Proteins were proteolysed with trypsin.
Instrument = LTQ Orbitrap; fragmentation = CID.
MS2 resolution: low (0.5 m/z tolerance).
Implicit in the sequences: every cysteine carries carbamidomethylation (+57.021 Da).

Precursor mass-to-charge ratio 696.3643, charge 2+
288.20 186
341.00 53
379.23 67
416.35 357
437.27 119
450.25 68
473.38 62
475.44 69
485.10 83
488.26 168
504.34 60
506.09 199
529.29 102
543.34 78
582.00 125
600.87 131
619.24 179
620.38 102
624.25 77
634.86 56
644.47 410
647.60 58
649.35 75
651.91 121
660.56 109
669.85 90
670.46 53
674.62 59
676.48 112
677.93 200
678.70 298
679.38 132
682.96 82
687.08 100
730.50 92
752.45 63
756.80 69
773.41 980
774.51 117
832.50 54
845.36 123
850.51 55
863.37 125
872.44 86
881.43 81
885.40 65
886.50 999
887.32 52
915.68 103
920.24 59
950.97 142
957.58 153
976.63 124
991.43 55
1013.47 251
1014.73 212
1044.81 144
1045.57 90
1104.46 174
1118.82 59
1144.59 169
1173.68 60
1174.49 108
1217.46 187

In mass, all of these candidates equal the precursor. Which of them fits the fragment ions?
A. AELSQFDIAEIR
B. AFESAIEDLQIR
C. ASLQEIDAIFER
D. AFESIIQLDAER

B

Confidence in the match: 99%
Fragment ions: y7+ at 886.50, y6+ at 773.41, y5+ at 644.47, y3+ at 416.35, b5+ at 506.09, b11+ at 1217.46, y2+ at 288.20, b6+ at 619.24, b10+ at 1104.46, b5-H2O+ at 488.26, y8+ at 957.58, y9+ at 1044.81, b8+ at 863.37, b9+ at 976.63, b8-H2O+ at 845.36, y6+ 13C at 774.51, y4+ at 529.29, y10+ at 1173.68, y7+ 13C at 887.32